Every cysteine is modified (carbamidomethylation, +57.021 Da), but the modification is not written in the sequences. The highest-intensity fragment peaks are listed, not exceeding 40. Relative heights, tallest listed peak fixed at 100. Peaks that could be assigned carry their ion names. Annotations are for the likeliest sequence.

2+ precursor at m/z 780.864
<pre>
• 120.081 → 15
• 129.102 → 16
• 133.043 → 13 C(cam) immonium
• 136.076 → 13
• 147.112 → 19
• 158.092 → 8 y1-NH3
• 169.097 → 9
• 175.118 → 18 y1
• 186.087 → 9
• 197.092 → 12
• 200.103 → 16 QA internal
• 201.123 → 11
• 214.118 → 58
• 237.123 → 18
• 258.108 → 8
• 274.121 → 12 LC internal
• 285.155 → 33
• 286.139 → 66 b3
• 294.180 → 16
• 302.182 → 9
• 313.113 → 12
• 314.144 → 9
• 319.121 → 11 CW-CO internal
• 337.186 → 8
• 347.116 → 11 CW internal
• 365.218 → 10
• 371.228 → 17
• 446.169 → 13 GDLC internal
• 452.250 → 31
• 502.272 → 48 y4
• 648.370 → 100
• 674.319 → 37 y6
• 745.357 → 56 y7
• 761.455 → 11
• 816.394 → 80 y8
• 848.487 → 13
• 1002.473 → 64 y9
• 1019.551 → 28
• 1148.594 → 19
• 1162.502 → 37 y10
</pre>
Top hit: IGDLCWAAGDQQAR
Probability correct: 99%
Modified residues: only the fixed ones; Explained intensity: 49%; Bond coverage: 8 of 13; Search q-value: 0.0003; Precursor neutral mass: 1559.713 Da; Order taken from the database: I1-D3, G9-D10, Q11-A13
Apparently also in the isolation window: VNAQEGNSLPVSAFK (2+), giving 147.11 y1, 214.12 b2, 285.16 b3, 294.18 y2, 365.22 y3, 452.25 y4, 648.37 y6, 761.46 y7, 848.49 y8, 1019.55 y10, 1148.59 y11

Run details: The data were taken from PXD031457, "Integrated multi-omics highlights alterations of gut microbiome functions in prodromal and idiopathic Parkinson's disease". Enzyme: trypsin. Acquisition instrument: Q Exactive HF.